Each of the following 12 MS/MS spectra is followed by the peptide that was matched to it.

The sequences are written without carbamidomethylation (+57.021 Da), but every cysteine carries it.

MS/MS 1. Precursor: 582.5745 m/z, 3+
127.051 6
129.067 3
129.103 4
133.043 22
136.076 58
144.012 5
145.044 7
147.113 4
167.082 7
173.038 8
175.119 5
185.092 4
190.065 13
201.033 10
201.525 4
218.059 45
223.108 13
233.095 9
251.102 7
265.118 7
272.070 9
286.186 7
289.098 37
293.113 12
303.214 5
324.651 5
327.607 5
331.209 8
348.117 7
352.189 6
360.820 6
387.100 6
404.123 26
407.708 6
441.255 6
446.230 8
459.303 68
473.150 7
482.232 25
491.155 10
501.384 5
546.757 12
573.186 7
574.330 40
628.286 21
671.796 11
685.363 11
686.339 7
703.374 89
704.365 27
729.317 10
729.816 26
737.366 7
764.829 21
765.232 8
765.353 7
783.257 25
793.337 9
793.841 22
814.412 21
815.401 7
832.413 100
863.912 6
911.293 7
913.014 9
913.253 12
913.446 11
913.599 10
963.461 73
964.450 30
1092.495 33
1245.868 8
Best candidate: CGADSYEMEEDGVRK, 99%
Theoretical neutral mass: 1744.7032 Da; Precursor neutral mass: 1744.702 Da
Assigned peaks: {"147.113": "y1+", "303.214": "y2+", "459.303": "y4+", "574.330": "y5+", "703.374": "y6+", "352.189": "y6++", "832.413": "y7+", "963.461": "y8+", "482.232": "y8++", "1092.495": "y9+", "546.757": "y9++", "628.286": "y10++", "671.796": "y11++", "729.317": "y12++", "764.829": "y13++", "793.337": "y14++", "218.059": "b2+", "289.098": "b3+", "404.123": "b4+", "491.155": "b5+", "783.257": "b7+", "129.103": "y1-H2O+", "286.186": "y2-NH3+", "685.363": "y6-H2O+", "686.339": "y6-NH3+", "814.412": "y7-H2O+", "815.401": "y7-NH3+", "407.708": "y7-H2O++", "473.150": "b5-H2O+", "133.043": "a1+", "190.065": "a2+", "129.067": "internal GA", "223.108": "internal SY-CO", "251.102": "internal SY", "265.118": "internal YE-CO", "293.113": "internal YE", "136.076": "Imm-Y"}

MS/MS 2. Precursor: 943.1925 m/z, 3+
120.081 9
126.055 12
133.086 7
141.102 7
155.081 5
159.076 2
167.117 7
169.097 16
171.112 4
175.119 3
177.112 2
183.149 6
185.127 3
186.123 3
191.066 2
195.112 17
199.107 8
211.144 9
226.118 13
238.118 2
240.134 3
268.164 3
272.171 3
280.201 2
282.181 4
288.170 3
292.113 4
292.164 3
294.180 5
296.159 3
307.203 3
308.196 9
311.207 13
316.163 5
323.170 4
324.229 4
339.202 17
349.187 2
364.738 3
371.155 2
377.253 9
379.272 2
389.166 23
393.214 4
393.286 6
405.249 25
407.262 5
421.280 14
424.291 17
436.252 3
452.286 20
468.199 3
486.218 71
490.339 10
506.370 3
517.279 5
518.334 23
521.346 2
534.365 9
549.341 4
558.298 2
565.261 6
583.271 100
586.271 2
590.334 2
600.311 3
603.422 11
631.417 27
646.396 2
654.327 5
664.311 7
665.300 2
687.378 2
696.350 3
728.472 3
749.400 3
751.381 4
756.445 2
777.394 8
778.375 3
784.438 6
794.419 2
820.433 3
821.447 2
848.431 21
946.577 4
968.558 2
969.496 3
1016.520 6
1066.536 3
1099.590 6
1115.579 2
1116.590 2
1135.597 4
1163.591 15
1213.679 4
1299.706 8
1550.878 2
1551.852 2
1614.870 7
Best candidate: GPALLPPPPQM(+15.99)LAPAFPPPLLLPPPTGD, 99%
Theoretical neutral mass: 2826.5394 Da; Precursor neutral mass: 2826.556 Da
Assigned peaks: {"191.066": "y2+", "292.113": "y3+", "389.166": "y4+", "486.218": "y5+", "583.271": "y6+", "696.350": "y7+", "1213.679": "y12+", "155.081": "b2+", "226.118": "b3+", "339.202": "b4+", "452.286": "b5+", "549.341": "b6+", "646.396": "b7+", "968.558": "b10+", "1115.579": "b11+", "1299.706": "b13+", "1614.870": "b16+", "371.155": "y4-H2O+", "565.261": "y6-H2O+", "1550.878": "b16-CH4SO+", "311.207": "a4+", "424.291": "a5+", "521.346": "a6+", "240.134": "internal APA", "282.181": "internal PAL", "292.164": "internal PPP", "296.159": "internal PPT", "308.196": "internal LPP", "316.163": "internal PAF", "323.170": "internal PPQ", "324.229": "internal LLP", "393.214": "internal PPPT", "405.249": "internal LPPP", "421.280": "internal LLPP", "517.279": "internal PPPPQ", "518.334": "internal PPPLL", "534.365": "internal PPLLL", "631.417": "internal PPPLLL", "654.327": "internal PPQM(+15.99)LA", "664.311": "internal PPPPQM(+15.99)", "120.081": "Imm-F", "1116.590": "b11+ 13C"}

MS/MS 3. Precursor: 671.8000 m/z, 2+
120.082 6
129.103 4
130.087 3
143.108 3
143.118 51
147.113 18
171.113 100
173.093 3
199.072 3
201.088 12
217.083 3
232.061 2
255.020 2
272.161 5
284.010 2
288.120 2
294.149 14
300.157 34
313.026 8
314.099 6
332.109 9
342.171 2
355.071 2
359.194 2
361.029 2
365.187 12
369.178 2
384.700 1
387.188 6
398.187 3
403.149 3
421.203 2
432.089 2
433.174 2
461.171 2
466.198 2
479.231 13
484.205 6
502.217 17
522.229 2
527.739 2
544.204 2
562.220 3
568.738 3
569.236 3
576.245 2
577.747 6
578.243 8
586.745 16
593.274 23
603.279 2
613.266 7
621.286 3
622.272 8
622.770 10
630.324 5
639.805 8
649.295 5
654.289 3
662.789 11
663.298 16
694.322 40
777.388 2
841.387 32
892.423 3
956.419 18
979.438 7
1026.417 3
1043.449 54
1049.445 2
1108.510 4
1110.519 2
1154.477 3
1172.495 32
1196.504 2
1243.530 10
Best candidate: VAESDFTNNAM(+15.99)K, 99%
Theoretical neutral mass: 1341.5871 Da; Precursor neutral mass: 1341.585 Da
Assigned peaks: {"147.113": "y1+", "294.149": "y2+", "365.187": "y3+", "479.231": "y4+", "593.274": "y5+", "694.322": "y6+", "841.387": "y7+", "421.203": "y7++", "956.419": "y8+", "1043.449": "y9+", "522.229": "y9++", "1172.495": "y10+", "586.745": "y10++", "1243.530": "y11+", "622.272": "y11++", "171.113": "b2+", "300.157": "b3+", "387.188": "b4+", "502.217": "b5+", "1196.504": "b11+", "129.103": "y1-H2O+", "130.087": "y1-NH3+", "576.245": "y5-NH3+", "630.324": "y6-CH4SO+", "777.388": "y7-CH4SO+", "892.423": "y8-CH4SO+", "1026.417": "y9-NH3+", "1154.477": "y10-H2O+", "577.747": "y10-H2O++", "578.243": "y10-NH3++", "613.266": "y11-H2O++", "369.178": "b4-H2O+", "484.205": "b5-H2O+", "143.118": "a2+", "272.161": "a3+", "359.194": "a4+", "639.805": "precursor-CH4SO++", "173.093": "internal AE-CO", "199.072": "internal ES-H2O", "201.088": "internal AE", "217.083": "internal ES", "288.120": "internal AES", "314.099": "internal ESD-H2O", "332.109": "internal ESD", "403.149": "internal AESD", "120.082": "Imm-F", "622.770": "y11++ 13C"}

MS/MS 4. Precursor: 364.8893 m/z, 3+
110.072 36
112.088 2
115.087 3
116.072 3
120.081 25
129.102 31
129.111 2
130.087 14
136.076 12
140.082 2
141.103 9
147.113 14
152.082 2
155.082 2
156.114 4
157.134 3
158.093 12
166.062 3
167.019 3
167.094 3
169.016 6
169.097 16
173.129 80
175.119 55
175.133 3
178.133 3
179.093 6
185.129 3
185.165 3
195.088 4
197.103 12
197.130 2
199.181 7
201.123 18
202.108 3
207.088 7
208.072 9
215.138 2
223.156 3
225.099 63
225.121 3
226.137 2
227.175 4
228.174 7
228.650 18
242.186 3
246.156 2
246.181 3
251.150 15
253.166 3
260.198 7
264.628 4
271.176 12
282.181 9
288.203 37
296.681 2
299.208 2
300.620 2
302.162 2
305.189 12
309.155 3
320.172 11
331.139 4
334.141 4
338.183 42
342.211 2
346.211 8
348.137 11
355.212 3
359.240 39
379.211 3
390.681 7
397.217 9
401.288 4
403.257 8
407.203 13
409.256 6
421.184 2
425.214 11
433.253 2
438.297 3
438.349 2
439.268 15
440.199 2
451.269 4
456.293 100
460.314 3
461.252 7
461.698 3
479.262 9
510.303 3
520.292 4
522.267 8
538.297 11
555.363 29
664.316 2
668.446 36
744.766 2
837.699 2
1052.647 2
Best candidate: SLSHLVPALR, 99%
Theoretical neutral mass: 1091.6451 Da; Precursor neutral mass: 1091.646 Da
Assigned peaks: {"175.119": "y1+", "288.203": "y2+", "359.240": "y3+", "456.293": "y4+", "228.650": "y4++", "555.363": "y5+", "668.446": "y6+", "403.257": "y7++", "201.123": "b2+", "425.214": "b4+", "538.297": "b5+", "158.093": "y1-NH3+", "271.176": "y2-NH3+", "342.211": "y3-NH3+", "439.268": "y4-NH3+", "407.203": "b4-H2O+", "520.292": "b5-H2O+", "173.129": "a2+", "397.217": "a4+", "510.303": "a5+", "141.103": "internal PA-CO", "157.134": "internal AL-CO", "169.097": "internal PA", "185.129": "internal AL", "197.103": "internal SH-CO", "197.130": "internal VP", "207.088": "internal SH-H2O", "223.156": "internal HL-CO", "225.099": "internal SH", "251.150": "internal HL", "282.181": "internal PAL", "320.172": "internal LSH-H2O", "338.183": "internal LSH", "451.269": "internal LSHL", "110.072": "Imm-H", "112.088": "Imm-R-NH3"}

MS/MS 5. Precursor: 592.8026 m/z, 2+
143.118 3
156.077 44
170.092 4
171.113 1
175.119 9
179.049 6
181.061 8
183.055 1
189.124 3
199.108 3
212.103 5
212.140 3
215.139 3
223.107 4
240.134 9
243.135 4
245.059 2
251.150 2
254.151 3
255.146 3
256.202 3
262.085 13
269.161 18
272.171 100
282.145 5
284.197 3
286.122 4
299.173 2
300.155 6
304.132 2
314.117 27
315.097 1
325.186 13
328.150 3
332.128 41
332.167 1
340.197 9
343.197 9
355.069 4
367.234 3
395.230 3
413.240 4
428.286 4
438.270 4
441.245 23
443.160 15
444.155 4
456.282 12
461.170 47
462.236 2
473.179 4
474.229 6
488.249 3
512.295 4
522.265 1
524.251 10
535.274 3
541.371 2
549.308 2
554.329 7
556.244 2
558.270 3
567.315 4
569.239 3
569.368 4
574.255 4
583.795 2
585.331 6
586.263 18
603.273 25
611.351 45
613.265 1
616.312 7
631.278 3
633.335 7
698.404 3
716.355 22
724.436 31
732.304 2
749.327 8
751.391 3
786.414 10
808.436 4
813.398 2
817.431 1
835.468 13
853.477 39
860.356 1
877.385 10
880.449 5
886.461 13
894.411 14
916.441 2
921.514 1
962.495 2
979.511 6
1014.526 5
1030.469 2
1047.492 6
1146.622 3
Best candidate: (+43.01)-CKELGITALH, 90%
Theoretical neutral mass: 1183.6019 Da; Precursor neutral mass: 1183.591 Da
Assigned peaks: {"156.077": "y1+", "269.161": "y2+", "340.197": "y3+", "441.245": "y4+", "554.329": "y5+", "611.351": "y6+", "724.436": "y7+", "853.477": "y8+", "251.150": "y2-H2O+", "835.468": "y8-H2O+", "444.155": "b3-NH3+", "282.145": "internal ELG-H2O", "284.197": "internal LGI", "300.155": "internal ELG", "343.197": "internal GITA", "413.240": "internal ELGI"}

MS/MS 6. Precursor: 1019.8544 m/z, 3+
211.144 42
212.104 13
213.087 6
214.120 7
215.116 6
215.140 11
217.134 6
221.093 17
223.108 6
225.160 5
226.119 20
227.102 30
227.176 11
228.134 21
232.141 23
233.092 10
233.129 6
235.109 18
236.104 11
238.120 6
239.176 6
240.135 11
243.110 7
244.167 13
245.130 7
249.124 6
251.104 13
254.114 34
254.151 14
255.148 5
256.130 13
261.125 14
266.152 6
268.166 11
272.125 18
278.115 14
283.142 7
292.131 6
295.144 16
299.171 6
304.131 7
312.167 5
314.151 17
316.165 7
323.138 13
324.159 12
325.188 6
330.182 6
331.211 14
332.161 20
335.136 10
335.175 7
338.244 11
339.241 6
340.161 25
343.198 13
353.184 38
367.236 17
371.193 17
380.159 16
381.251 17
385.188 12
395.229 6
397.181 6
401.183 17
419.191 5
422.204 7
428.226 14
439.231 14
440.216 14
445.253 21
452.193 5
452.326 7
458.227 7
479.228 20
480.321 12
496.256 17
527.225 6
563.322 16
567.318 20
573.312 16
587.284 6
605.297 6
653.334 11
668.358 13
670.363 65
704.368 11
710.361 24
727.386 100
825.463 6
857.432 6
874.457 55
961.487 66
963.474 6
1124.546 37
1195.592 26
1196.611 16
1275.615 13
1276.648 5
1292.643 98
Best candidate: IGVPLPSSVSFVTGYGGFPAYSFGPGANVGR, 90%
Theoretical neutral mass: 3056.5396 Da; Precursor neutral mass: 3056.541 Da
Assigned peaks: {"232.141": "y2+", "331.211": "y3+", "445.253": "y4+", "573.312": "y6+", "670.363": "y7+", "727.386": "y8+", "874.457": "y9+", "961.487": "y10+", "1124.546": "y11+", "1195.592": "y12+", "1292.643": "y13+", "367.236": "b4+", "480.321": "b5+", "215.116": "y2-NH3+", "428.226": "y4-NH3+", "653.334": "y7-NH3+", "710.361": "y8-NH3+", "857.432": "y9-NH3+", "1275.615": "y13-NH3+", "339.241": "a4+", "452.326": "a5+", "212.104": "internal GPG", "226.119": "internal PGA", "243.110": "internal GAN", "254.114": "internal PSS-H2O", "254.151": "internal GVP", "272.125": "internal PSS", "278.115": "internal GYG", "283.142": "internal GPGA", "292.131": "internal SFG", "316.165": "internal FPA", "332.161": "internal PAY", "335.136": "internal GYGG", "340.161": "internal PGAN", "371.193": "internal PSSV", "395.229": "internal PLPS", "419.191": "internal PAYS", "439.231": "internal PGANV", "458.227": "internal PSSVS", "479.228": "internal FPAY", "496.256": "internal PGANVG", "605.297": "internal PSSVSF"}

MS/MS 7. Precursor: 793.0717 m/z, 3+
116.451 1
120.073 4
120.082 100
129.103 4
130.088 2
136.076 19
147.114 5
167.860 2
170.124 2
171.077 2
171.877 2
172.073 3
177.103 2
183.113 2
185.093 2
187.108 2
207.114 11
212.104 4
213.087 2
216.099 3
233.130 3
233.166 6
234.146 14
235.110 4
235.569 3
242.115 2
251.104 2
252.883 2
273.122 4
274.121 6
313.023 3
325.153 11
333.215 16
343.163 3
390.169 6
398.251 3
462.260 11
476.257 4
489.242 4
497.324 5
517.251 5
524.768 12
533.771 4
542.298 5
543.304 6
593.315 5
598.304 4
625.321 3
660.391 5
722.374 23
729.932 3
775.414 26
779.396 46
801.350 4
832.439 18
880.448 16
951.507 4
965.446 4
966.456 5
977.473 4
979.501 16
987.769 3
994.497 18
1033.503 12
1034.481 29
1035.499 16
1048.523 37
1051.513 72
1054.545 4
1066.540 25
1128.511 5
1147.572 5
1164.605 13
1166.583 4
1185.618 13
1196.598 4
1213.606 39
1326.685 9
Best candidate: LRQVYDGFSFIGNTGPYEVSK, 99%
Theoretical neutral mass: 2376.1750 Da; Precursor neutral mass: 2376.193 Da
Assigned peaks: {"147.114": "y1+", "234.146": "y2+", "333.215": "y3+", "462.260": "y4+", "625.321": "y5+", "722.374": "y6+", "779.396": "y7+", "880.448": "y8+", "994.497": "y9+", "1051.513": "y10+", "1164.605": "y11+", "398.251": "b3+", "497.324": "b4+", "660.391": "b5+", "775.414": "b6+", "832.439": "b7+", "979.501": "b8+", "1066.540": "b9+", "533.771": "b9++", "1213.606": "b10+", "1326.685": "b11+", "129.103": "y1-H2O+", "130.088": "y1-NH3+", "977.473": "y9-NH3+", "489.242": "y9-NH3++", "1033.503": "y10-H2O+", "1034.481": "y10-NH3+", "517.251": "y10-H2O++", "1147.572": "y11-NH3+", "1048.523": "b9-H2O+", "524.768": "b9-H2O++", "1196.598": "b10-NH3+", "598.304": "b10-H2O++", "951.507": "a8+", "1185.618": "a10+", "172.073": "internal GN", "187.108": "internal VS", "207.114": "internal FS-CO", "216.099": "internal NT", "235.110": "internal FS", "273.122": "internal GNT", "390.169": "internal PYE", "120.082": "Imm-F", "136.076": "Imm-Y"}

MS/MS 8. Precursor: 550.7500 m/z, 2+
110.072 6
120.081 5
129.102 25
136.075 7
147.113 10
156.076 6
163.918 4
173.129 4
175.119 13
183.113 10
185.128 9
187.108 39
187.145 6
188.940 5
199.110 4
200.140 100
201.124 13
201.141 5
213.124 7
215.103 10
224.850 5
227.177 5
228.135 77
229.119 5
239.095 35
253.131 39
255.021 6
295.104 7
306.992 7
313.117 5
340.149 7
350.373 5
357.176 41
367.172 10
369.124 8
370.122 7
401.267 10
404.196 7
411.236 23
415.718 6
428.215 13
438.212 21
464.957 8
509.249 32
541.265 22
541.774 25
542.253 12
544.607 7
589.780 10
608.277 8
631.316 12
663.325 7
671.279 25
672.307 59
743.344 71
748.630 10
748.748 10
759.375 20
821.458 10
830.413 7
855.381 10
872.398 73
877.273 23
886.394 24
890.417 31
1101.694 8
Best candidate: NLEAYAANPH with an M+1 precursor, 90%
Theoretical neutral mass: 1098.5094 Da; Precursor neutral mass: 1099.485 Da (M+1 peak)
Assigned peaks: {"156.076": "y1+", "253.131": "y2+", "367.172": "y3+", "438.212": "y4+", "509.249": "y5+", "672.307": "y6+", "743.344": "y7+", "872.398": "y8+", "228.135": "b2+", "357.176": "b3+", "428.215": "b4+", "340.149": "b3-NH3+", "200.140": "a2+", "541.265": "precursor-H2O++", "110.072": "Imm-H", "136.075": "Imm-Y", "201.141": "a2+ 13C"}

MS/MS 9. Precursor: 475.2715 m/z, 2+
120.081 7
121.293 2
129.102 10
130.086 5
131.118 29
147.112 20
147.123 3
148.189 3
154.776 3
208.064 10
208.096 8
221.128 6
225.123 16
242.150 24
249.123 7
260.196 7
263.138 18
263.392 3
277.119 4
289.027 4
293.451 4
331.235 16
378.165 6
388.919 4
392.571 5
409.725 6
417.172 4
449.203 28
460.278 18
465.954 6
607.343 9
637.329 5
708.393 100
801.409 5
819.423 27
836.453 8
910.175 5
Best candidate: LQTFEAIK, 99%
Theoretical neutral mass: 948.5280 Da; Precursor neutral mass: 948.528 Da
Assigned peaks: {"147.112": "y1+", "260.196": "y2+", "331.235": "y3+", "460.278": "y4+", "607.343": "y5+", "708.393": "y6+", "836.453": "y7+", "242.150": "b2+", "129.102": "y1-H2O+", "130.086": "y1-NH3+", "819.423": "y7-NH3+", "409.725": "y7-H2O++", "225.123": "b2-NH3+", "221.128": "internal TF-CO", "249.123": "internal TF", "277.119": "internal FE", "378.165": "internal TFE", "449.203": "internal TFEA", "120.081": "Imm-F"}

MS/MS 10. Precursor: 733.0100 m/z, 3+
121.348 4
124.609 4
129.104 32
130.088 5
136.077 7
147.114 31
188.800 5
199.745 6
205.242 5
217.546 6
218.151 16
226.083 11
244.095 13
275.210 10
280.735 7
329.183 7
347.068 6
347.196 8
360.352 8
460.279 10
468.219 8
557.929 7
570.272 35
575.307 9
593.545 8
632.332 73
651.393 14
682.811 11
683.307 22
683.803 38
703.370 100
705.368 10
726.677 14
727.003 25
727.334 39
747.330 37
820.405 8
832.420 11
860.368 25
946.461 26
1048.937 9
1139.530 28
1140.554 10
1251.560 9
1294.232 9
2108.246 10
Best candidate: (+42.01)-LASNSCFIRCNEAGDIEAK, 99%
Theoretical neutral mass: 2195.9940 Da; Precursor neutral mass: 2196.008 Da
Assigned peaks: {"147.114": "y1+", "218.151": "y2+", "347.196": "y3+", "460.279": "y4+", "575.307": "y5+", "632.332": "y6+", "703.370": "y7+", "832.420": "y8+", "946.461": "y9+", "1251.560": "b10+", "683.307": "b11++", "129.104": "y1-H2O+", "130.088": "y1-NH3+", "329.183": "y3-H2O+", "860.368": "b15-H2O++", "727.003": "precursor-H2O+++", "727.334": "precursor-NH3+++", "226.083": "internal NE-H2O", "244.095": "internal NE"}

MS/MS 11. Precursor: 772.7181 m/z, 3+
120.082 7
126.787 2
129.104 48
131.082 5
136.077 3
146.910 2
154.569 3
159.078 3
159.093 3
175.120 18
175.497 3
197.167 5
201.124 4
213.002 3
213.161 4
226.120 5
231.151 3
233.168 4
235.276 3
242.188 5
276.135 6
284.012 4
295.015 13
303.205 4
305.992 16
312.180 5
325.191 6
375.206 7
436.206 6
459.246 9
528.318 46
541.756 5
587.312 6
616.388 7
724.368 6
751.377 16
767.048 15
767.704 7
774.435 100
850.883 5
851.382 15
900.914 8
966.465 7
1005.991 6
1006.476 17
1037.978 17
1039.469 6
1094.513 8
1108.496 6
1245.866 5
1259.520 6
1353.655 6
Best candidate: KIFQVAQELSGEDM(+15.99)HQFHR, 99%
Theoretical neutral mass: 2315.1117 Da; Precursor neutral mass: 2315.132 Da
Assigned peaks: {"175.120": "y1+", "312.180": "y2+", "459.246": "y3+", "587.312": "y4+", "724.368": "y5+", "436.206": "y6++", "1259.520": "y10+", "850.883": "y14++", "1037.978": "y17++", "1094.513": "y18++", "242.188": "b2+", "616.388": "b5+", "1108.496": "y9-CH4SO+", "767.048": "precursor-NH3+++", "375.206": "internal FQV", "120.082": "Imm-F"}

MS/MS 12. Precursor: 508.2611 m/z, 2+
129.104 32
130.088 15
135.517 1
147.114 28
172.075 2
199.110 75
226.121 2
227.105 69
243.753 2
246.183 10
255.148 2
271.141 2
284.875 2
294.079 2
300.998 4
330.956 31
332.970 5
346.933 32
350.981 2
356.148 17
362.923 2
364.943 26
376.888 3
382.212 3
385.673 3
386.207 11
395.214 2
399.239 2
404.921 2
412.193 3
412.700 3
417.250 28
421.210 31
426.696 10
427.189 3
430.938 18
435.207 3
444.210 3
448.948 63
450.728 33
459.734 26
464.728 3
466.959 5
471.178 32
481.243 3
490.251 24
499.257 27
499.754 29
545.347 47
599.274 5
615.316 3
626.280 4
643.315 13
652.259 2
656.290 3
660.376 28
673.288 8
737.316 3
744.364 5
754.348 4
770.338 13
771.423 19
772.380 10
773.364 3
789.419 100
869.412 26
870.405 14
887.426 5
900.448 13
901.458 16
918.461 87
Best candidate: PEEDKGNVK, 99%
Theoretical neutral mass: 1014.4982 Da; Precursor neutral mass: 1014.508 Da
Assigned peaks: {"147.114": "y1+", "246.183": "y2+", "417.250": "y4+", "545.347": "y5+", "660.376": "y6+", "789.419": "y7+", "395.214": "y7++", "918.461": "y8+", "459.734": "y8++", "227.105": "b2+", "356.148": "b3+", "471.178": "b4+", "599.274": "b5+", "656.290": "b6+", "770.338": "b7+", "385.673": "b7++", "869.412": "b8+", "435.207": "b8++", "129.104": "y1-H2O+", "130.088": "y1-NH3+", "399.239": "y4-H2O+", "386.207": "y7-H2O++", "900.448": "y8-H2O+", "450.728": "y8-H2O++", "426.696": "b8-NH3++", "199.110": "a2+", "499.257": "precursor-H2O++", "499.754": "precursor-NH3++", "172.075": "internal GN", "271.141": "internal GNV"}

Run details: Material from Homo sapiens was analysed. The peptide ions were fragmented by HCD.